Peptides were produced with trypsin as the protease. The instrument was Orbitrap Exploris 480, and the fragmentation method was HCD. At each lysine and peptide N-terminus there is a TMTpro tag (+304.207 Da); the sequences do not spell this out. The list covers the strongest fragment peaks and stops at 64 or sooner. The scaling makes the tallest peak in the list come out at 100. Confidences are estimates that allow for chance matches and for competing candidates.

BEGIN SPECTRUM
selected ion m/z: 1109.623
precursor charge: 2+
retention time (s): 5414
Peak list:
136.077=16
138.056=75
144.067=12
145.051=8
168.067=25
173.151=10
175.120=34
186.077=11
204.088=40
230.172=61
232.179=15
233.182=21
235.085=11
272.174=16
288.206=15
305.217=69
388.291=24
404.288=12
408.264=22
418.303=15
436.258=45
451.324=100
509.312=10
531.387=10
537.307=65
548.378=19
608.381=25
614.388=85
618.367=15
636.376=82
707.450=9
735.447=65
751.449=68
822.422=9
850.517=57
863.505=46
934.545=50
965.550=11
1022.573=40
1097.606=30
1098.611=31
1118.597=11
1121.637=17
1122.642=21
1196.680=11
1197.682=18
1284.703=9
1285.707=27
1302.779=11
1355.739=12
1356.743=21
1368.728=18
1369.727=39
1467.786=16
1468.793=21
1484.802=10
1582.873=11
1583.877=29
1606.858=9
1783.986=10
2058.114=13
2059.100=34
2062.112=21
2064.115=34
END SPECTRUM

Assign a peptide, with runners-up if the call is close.
MTVVQAYVGDVHYK (confidence 99%)

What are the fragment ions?
451.324 (y1), 614.388 (y2), 636.376 (b3), 305.217 (whole tag), 751.449 (y3), 537.307 (b2), 735.447 (b4), 850.517 (y4), 934.545 (b6), 863.505 (b5), 436.258 (b1), 1022.573 (y6), 1098.611 (b7 iso1), 1097.606 (b7), 608.381 (a3), 408.264 (a1), 1468.793 (b11 iso1), 1122.642 (y7 iso1), 1368.728 (b10), 1121.637 (y7), 136.077 (imm(Y)), 1467.786 (b11), 618.367 (b3-H2O), 1355.739 (y9), 1582.873 (y11), 965.550 (y5), 1196.680 (b8), 509.312 (a2), 1284.703 (y8), 707.450 (a4)